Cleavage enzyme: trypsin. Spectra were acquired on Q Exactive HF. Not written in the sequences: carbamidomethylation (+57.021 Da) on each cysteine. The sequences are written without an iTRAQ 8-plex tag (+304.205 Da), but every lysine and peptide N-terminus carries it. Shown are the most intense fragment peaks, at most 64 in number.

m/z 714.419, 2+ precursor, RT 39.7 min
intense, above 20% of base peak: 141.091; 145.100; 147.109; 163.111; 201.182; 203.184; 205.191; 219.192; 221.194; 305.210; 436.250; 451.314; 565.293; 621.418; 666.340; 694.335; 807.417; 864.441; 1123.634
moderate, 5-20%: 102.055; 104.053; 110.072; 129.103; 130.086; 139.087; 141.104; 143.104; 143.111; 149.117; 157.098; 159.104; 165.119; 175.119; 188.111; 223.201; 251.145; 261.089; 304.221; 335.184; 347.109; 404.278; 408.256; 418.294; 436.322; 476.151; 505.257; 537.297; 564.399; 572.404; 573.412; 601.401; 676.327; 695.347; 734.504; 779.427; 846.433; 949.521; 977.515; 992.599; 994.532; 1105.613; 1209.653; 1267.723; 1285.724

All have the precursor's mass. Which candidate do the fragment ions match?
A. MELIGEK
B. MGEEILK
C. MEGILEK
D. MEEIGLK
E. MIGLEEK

The answer is D. Counting the matched b and y ions gives 5 for A, 6 for B, 5 for C, 11 for D and 4 for E.

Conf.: 99%
Marked peaks: imm(E) 102.055, imm(M) 104.053, intact tag 305.210, a1 408.256, b1 436.250, y1 451.314, a2 537.297, y2 564.399, b2 565.293, y3 621.418, a3 666.340, b3-H2O 676.327, b3 694.335, y4 734.504, a4 779.427, b4 807.417, b5-H2O 846.433, b5 864.441, a6 949.521, b6 977.515, y6 992.599